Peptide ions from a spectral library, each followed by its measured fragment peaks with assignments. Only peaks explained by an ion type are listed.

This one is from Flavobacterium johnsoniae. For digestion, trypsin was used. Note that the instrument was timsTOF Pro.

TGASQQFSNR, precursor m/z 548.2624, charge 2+
1095.519;100 <parent> / 523.262;84 <y4> / 651.320;74 <y5> / 866.412;66 <y7> / 376.191;33 <y3> /
849.386;32 <y7-NH3> / 779.380;30 <y6> / 539.749;29 <parent-NH3++> / 539.257;26 <parent-H2O++> / 317.143;21 <b4> /
937.438;19 <y8> / 762.353;18 <y6-NH3> / 919.436;13 <y8-H2O> / 497.738;11 <y9++> / 505.245;11 <y4-H2O> /
460.709;9 <y8-NH3++> / 573.261;6 <b6> / 633.309;6 <y5-H2O> / 977.439;6 <y9-NH3> / 703.318;5 <b7-NH3> /
299.134;5 <b4-H2O> / 344.153;4 <int(SQQ)> / 702.325;4 <b7-H2O> / 433.705;4 <y7++> / 720.325;4 <b7> /
445.207;4 <b5> / 556.234;4 <b6-NH3> / 289.151;3 <a4> / 230.113;3 <b3> / 359.166;3 <y3-NH3> /
289.164;3 <y2> / 358.184;3 <y3-H2O> / 488.728;3 <y9-H2O++> / 428.179;3 <b5-NH3> / 427.200;3 <b5-H2O> /
506.235;2 <y4-NH3> / 789.346;2 <b8-H2O>
Assignment confidence: almost certain

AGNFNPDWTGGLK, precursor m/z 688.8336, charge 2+
873.449;100 <y8> / 987.490;41 <y9> / 679.831;16 <parent-H2O++> / 504.220;9 <b5> / 970.467;9 <y9-NH3> /
487.198;8 <b5-NH3> / 226.083;8 <b3-NH3> / 567.781;6 <y10++> / 345.158;6 <int(WTG)> / 243.109;5 <b3> /
475.288;4 <y5> / 390.178;4 <b4> / 374.242;3 <y4> / 1100.434;3 <b11-NH3> / 317.215;2 <y3>
Assignment confidence: almost certain

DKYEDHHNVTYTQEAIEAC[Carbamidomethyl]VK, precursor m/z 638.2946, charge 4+
606.291;100 <y5> / 719.380;56 <y6> / 790.411;47 <y7> / 1760.761;45 <b14> / 406.206;43 <y3> /
588.276;41 <y15+++> / 1743.752;38 <b14-NH3> / 743.830;29 <b12-NH3++> / 816.361;21 <b13++> / 589.257;17 <y5-NH3> /
620.271;16 <b10++> / 611.261;12 <b15+++> / 326.132;11 <b5++> / 477.254;10 <y4> / 536.231;10 <b4> /
743.319;9 <b12-H2O++> / 919.453;8 <y8> / 1030.474;8 <y9-NH3>
Assignment confidence: almost certain

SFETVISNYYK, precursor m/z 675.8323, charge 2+
987.520;100 <y8> / 787.405;94 <y6> / 886.466;83 <y7> / 1116.566;45 <y9> / 465.198;33 <b4> /
473.243;22 <y3> / 969.505;21 <y8-H2O> / 570.255;18 <y4-NH3> / 1098.544;15 <y9-H2O> / 764.378;13 <b7> /
587.283;12 <y4>
Assignment confidence: almost certain

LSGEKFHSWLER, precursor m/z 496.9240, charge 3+
1288.641;100 <y10> / 827.421;98 <y6> / 690.354;83 <y5> / 688.337;55 <y11++> / 1375.685;50 <y11> /
974.476;48 <y7> / 603.326;24 <y4> / 490.925;20 <parent-H2O+++> / 635.823;18 <y10-H2O++> / 304.156;15 <y2> /
515.289;14 <b5> / 672.357;9 <y5-H2O> / 781.389;5 <b7-H2O>
Assignment confidence: almost certain